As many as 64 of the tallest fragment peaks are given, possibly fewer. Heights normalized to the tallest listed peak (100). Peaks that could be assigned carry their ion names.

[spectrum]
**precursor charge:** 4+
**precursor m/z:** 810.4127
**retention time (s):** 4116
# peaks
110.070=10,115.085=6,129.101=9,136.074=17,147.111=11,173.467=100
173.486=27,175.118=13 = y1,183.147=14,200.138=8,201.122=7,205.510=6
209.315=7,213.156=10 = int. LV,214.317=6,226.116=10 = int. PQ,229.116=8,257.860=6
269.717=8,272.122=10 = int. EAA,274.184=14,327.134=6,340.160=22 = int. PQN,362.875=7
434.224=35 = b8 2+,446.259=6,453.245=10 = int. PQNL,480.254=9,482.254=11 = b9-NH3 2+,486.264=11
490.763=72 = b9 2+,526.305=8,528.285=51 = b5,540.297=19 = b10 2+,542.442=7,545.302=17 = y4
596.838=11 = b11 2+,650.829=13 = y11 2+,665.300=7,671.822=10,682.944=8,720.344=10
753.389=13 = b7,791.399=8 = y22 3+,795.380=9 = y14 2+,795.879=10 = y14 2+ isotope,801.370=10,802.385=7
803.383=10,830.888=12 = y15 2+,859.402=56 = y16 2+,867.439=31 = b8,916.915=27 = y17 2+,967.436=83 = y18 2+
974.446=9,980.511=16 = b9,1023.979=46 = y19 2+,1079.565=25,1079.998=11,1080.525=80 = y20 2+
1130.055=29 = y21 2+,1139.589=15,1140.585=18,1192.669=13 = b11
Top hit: RQSGVPQNLVLITDGASSDRVNEAADELQR
Estimated confidence: 90%
PTMs: none
Monoisotopic mass: 3237.6338 Da
Precursor error: -3.7 ppm
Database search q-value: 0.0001
Source protein: Collagen alpha-6(VI) chain (H4Q32_017381, A0ABQ8LZM1)
Protein positions: 1209-1238
Observed mass: 3237.622 Da
Residues the ladder does not order: R1-V5, P6-Q7, S17-D19, R20-D26, E27-Q29

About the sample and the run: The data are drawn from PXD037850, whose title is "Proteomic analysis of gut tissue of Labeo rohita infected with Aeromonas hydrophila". The sample was prepared from Labeo rohita. Conditions of this sample: material: intestine tissue; treatment: vehicle (PBS injection); time: 48 hours post infection. Proteolysis was carried out with trypsin. MS instrument: Orbitrap Fusion | fragmentation: HCD.